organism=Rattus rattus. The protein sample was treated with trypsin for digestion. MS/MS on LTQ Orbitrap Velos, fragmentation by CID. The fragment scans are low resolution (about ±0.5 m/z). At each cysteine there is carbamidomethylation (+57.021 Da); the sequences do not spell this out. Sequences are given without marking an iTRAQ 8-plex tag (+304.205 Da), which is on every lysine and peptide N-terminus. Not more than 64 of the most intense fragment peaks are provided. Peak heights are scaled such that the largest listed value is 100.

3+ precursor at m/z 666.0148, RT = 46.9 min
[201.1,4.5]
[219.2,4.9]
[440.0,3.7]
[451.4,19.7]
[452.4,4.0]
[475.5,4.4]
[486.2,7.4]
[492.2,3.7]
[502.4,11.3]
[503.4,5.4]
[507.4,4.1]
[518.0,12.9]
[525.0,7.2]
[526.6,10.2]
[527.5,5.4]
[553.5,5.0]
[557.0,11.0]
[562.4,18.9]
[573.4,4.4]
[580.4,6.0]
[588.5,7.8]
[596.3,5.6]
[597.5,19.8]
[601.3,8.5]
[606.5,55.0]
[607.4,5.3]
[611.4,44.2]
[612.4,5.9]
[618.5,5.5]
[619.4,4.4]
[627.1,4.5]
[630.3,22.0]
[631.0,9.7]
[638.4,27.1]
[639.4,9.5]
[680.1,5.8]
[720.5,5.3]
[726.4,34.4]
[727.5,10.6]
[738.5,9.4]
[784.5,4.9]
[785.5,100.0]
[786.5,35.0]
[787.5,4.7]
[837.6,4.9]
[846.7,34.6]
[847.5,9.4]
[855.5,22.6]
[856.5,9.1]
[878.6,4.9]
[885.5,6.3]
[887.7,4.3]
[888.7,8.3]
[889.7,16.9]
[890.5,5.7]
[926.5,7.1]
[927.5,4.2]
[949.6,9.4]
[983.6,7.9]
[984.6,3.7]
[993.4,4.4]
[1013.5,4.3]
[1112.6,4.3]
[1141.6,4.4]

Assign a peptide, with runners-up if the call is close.
GYLFPTSAEDCK [firm]

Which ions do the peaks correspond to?
y1 (451.4), y1 M+1 (452.4), b8-H2O²⁺ (562.4), y8-H2O²⁺ (597.5), y8²⁺ (606.5), y2 (611.4), y2 M+1 (612.4), b3 (638.4), b3 M+1 (639.4), y3 (726.4), y3 M+1 (727.5), b4 (785.5), b4 M+1 (786.5), y4 (855.5), y4 M+1 (856.5), y5 (926.5), y5 M+1 (927.5), b6 (983.6), b6 M+1 (984.6), y6 (1013.5), b8 (1141.6)

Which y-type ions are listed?
y1, y2, y3, y4, y5, y6 and y8.

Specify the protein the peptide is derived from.
7-dehydrocholesterol reductase (Dhcr7, Q9Z2Z8, Rattus norvegicus), residues 195 to 206.

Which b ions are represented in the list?
b3, b4, b6 and b8.